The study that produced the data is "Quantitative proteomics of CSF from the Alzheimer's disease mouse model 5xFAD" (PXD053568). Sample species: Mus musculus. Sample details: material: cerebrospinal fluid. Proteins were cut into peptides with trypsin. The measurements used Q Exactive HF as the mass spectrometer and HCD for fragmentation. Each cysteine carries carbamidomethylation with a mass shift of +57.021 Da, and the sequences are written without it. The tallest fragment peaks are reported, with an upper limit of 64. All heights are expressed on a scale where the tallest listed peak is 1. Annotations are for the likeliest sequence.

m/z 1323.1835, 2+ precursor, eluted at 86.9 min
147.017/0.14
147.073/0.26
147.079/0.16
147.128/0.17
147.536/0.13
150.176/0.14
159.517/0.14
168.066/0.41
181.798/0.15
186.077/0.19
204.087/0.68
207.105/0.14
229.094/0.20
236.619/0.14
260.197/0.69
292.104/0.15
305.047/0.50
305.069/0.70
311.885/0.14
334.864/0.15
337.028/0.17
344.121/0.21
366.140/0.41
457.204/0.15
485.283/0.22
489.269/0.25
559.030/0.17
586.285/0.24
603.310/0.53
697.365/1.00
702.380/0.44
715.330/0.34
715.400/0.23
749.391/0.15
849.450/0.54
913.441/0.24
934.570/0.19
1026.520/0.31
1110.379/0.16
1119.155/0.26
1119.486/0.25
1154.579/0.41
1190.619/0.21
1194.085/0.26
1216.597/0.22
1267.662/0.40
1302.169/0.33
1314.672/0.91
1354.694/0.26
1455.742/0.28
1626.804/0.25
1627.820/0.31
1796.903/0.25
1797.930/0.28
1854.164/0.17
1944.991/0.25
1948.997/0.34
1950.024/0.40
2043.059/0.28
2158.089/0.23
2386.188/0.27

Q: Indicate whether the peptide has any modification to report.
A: No, none.

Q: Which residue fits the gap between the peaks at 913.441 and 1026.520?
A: The gap comes to 113.079. The residue that fits is leucine or isoleucine (L/I), residue mass 113.084.

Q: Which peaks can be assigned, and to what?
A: [(229.094, "NN internal"), (260.197, "y2"), (344.121, "NND internal"), (457.204, "NNDL internal"), (485.283, "b4"), (489.269, "y4"), (586.285, "y5-NH3"), (603.310, "y5"), (697.365, "b6"), (702.380, "y6"), (849.450, "y7"), (913.441, "b8"), (1026.520, "b9"), (1154.579, "b10"), (1190.619, "y11"), (1267.662, "b11"), (1314.672, "prec-NH3 2+"), (1354.694, "b12"), (1455.742, "b13"), (1626.804, "b15"), (1627.820, "b15 iso1"), (1796.903, "b17"), (1948.997, "y18"), (2043.059, "b19"), (2386.188, "b22")]

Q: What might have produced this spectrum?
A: TLNRPDSELQLSTGNGLFVNNDLK (prob. 99%)

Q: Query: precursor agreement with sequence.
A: The deviation from the calculated m/z of 1323.1801 is +2.6 ppm.